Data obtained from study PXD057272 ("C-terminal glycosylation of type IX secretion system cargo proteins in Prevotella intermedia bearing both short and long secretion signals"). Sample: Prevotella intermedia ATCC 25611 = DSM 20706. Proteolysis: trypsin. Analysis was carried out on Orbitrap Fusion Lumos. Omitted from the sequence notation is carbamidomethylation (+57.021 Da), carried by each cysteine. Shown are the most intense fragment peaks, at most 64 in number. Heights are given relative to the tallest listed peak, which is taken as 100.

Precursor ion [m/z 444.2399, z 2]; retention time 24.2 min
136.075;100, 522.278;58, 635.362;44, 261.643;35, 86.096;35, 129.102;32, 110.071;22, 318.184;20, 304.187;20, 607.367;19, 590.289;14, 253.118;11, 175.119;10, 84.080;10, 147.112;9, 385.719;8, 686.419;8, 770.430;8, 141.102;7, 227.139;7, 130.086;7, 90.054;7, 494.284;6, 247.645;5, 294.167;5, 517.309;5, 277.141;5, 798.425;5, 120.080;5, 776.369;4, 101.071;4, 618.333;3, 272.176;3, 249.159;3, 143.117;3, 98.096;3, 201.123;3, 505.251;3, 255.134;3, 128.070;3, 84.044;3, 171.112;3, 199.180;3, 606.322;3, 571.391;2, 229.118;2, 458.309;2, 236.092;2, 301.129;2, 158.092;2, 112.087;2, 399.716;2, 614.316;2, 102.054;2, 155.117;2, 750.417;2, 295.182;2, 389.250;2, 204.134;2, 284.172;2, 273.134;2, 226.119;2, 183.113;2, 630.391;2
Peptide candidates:
#1 HRVELYA (95%)
Modifications: none
Formula: C40H62N12O11
Mass error: -1.0 ppm
Matched intensity: 66%
Neutral mass: 886.465 Da
Termini: one end was not made by the enzyme
Fragment ions: 84.044 imm E-18; 86.096 imm L/I; 90.054 y1; 102.054 imm E; 110.071 imm H; 112.087 imm R-17; 136.075 imm Y; 201.123 internal-VE-28; 229.118 internal-VE; 253.118 y2; 261.643 b4(2+); 277.141 b2-17; 294.167 b2; 318.184 b5(2+); 399.716 b6(2+); 494.284 a4; 505.251 b4-17; 522.278 b4; 607.367 a5; 618.333 b5-17; 635.362 b5; 750.417 y6; 770.430 a6; 798.425 b6